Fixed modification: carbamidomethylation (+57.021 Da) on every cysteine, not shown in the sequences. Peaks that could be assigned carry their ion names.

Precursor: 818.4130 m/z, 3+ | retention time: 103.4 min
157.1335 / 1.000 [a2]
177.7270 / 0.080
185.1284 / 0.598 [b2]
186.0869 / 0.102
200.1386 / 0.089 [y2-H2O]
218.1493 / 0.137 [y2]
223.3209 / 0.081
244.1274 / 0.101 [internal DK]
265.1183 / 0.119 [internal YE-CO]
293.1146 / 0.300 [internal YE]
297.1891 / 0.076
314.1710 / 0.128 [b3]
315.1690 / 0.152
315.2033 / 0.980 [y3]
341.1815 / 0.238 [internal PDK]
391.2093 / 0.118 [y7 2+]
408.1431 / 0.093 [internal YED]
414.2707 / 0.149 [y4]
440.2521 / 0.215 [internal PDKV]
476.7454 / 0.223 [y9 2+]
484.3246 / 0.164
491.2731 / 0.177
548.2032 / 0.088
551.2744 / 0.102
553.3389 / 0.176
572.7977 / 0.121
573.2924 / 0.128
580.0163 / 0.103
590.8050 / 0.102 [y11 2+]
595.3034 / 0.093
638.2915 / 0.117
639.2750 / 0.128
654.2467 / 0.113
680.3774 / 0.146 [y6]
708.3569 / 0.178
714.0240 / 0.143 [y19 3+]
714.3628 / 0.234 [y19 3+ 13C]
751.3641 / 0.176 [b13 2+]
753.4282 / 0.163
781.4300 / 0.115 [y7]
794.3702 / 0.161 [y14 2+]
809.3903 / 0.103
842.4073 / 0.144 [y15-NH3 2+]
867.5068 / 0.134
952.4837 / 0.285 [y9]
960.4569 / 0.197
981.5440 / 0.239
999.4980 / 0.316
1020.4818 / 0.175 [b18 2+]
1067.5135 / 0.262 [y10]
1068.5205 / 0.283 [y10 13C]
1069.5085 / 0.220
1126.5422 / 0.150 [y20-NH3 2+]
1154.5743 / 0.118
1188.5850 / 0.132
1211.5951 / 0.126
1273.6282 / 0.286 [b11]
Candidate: AIEPDKVIYEDLN[Deamidated]GNTHEVPAK (confident, 99%)
PTMs: deamidation on N13 | Elemental formula: C108H169N27O38 | Intensity explained: 65% | Bonds covered: 11 of 21 | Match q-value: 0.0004 | Protein: Sulfide-quinone reductase (sqr, O67931) | Species: Aquifex aeolicus | Observed mass: 2452.217 Da | Residues whose order the peaks leave open: A1-I2, P4-I8, Y9-D11, G14-N15, H17-E18, A21-K22

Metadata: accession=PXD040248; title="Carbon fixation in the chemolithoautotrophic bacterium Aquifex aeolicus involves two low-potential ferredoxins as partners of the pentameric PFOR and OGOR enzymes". Sample source (organism): Aquifex aeolicus. Protease for the digest: trypsin. Mass spectrometer Q Exactive, fragmentation HCD.